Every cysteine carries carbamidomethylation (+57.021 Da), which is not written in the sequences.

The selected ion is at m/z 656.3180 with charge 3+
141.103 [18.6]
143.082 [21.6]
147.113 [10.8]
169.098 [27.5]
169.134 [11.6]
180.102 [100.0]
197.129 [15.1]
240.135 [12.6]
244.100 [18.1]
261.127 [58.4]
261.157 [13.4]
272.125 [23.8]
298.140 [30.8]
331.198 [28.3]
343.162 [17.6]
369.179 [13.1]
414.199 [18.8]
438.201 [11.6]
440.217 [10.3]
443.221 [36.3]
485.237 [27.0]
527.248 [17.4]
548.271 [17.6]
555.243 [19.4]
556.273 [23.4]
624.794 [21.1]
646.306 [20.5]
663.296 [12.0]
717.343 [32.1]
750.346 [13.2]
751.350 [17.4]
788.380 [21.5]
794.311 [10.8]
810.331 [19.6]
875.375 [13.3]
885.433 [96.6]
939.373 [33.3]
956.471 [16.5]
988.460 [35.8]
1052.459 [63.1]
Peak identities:
- y1, 147.11
- y3, 331.20
- y6, 646.31
- y7, 717.34
- y8, 788.38
- y9, 885.43
- y9^2, 443.22
- y10, 956.47
- b2, 143.08
- b3, 272.13
- b4, 343.16
- b5, 414.20
- b6, 485.24
- b7, 556.27
- internal-AAP, 240.14
- internal-PAE, 298.14
- internal-APAE, 369.18
- internal-PAESAA, 527.25
- internal-PAAGEE, 555.24
Proposed peptides:
1) AAEAAAAPAESAAPAAGEEPSK, probability 99%
Chemical formula: C82H131N23O33
Calculated mass: 1965.9280 Da
Precursor error: +2.1 ppm
Bond coverage: 13 of 21
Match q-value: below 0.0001
Source protein: Brain acid soluble protein 1 (BASP1, P80723)
Residues: 122-143
Organism: Homo sapiens
Observed mass: 1965.932 Da
Residues whose order the peaks leave open: P8-A12, G17-E19, P20-S21
Probable co-eluting peptide: LM(ox)IEM(ox)DGTENK, charge 2, m/z 656.79; its peaks: b2 261.13, y2 261.16, y5 548.27, y6 663.30, y7 810.33, y8 939.37, y9 1052.46

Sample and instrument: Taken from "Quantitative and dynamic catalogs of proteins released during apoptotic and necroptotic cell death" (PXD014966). The sample analysed here came from Homo sapiens. Conditions of this sample: time: 7 h; method: label-free. Protease used: trypsin. Spectra were acquired by HCD fragmentation.